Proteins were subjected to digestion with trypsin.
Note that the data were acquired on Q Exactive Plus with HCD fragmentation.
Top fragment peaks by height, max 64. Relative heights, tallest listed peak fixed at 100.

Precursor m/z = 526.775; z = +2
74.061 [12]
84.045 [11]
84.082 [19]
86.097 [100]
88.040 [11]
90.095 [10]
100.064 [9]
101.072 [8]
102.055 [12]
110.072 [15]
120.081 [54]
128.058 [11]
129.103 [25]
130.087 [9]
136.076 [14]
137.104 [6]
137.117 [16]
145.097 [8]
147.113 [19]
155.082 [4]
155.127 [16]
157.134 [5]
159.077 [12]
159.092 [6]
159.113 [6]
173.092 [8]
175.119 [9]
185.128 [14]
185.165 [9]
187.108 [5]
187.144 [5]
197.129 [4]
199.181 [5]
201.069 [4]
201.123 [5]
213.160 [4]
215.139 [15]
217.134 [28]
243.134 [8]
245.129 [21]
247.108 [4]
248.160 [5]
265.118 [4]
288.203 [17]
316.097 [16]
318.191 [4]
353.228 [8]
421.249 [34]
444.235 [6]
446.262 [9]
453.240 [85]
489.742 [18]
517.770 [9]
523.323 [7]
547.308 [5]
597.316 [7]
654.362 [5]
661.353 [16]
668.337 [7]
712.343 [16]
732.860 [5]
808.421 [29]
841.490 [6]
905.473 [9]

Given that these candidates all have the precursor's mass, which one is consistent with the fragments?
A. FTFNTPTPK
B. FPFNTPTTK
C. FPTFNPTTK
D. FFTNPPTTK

B fits best.

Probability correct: 0.99
What each peak is: 147.113 y1 | 248.160 y2 | 446.262 y4 | 547.308 y5 | 661.353 y6 | 808.421 y7 | 905.473 y8 | 453.240 y8(2+) | 245.129 b2 | 129.103 y1-H2O | 130.087 y1-NH3 | 444.235 y8-H2O(2+) | 217.134 a2 | 517.770 precursor-H2O(2+) | 74.061 imm T | 84.082 imm K-NH3 | 120.081 imm F